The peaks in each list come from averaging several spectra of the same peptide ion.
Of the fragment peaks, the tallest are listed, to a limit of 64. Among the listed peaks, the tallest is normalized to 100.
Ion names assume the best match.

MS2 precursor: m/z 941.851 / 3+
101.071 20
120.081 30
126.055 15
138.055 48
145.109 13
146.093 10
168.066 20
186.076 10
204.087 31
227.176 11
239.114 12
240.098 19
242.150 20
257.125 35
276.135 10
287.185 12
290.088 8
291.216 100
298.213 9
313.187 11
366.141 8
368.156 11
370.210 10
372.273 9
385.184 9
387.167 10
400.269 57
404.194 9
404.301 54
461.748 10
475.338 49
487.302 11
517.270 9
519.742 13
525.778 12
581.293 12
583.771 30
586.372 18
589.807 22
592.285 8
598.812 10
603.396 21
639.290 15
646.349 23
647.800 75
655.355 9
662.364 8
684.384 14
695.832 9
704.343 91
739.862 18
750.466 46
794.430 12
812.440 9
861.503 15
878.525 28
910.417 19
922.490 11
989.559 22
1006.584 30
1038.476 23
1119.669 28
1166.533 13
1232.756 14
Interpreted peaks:
| m/z | ion |
|---|---|
| 291.216 | y1 |
| 404.301 | y2 |
| 475.338 | y3 |
| 603.396 | y4 |
| 750.466 | y5 |
| 878.525 | y6 |
| 1006.584 | y7 |
| 1119.669 | y8 |
| 1232.756 | y9 |
| 287.185 | b2 |
| 400.269 | b3 |
| 487.302 | b4 |
| 910.417 | b7 |
| 1038.476 | b8 |
| 1166.533 | b9 |
| 586.372 | y4-NH3 |
| 861.503 | y6-NH3 |
| 989.559 | y7-NH3 |
| 684.384 | b6-H3PO4 |
| 812.440 | b7-H3PO4 |
| 372.273 | a3 |
| 227.176 | internal LL |
| 242.150 | internal QL |
| 257.125 | internal QQ |
| 276.135 | internal QF |
| 298.213 | internal LAL |
| 313.187 | internal QLA |
| 370.210 | internal QQL |
| 385.184 | internal QQQ |
| 404.194 | internal QQF |
| 101.071 | imm Q |
| 120.081 | imm F |
| 145.109 | intact tag |
Sequences that fit: {"[iTRAQ4plex]-AALSS[Phospho]QQQQQLALLLQQFQALK[iTRAQ4plex]": "probable"}
Chemical formula: C117[13C]6H208N33[15N]2O38P | Calculated monoisotopic mass: 2822.5299 Da | Intensity explained: 56% | Backbone bonds with an ion: 15 of 21 | Order not shown by the fragments: A1-A2, S5-Q7, Q10-L13

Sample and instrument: The sample under study is from Mus musculus. Frag. method: HCD.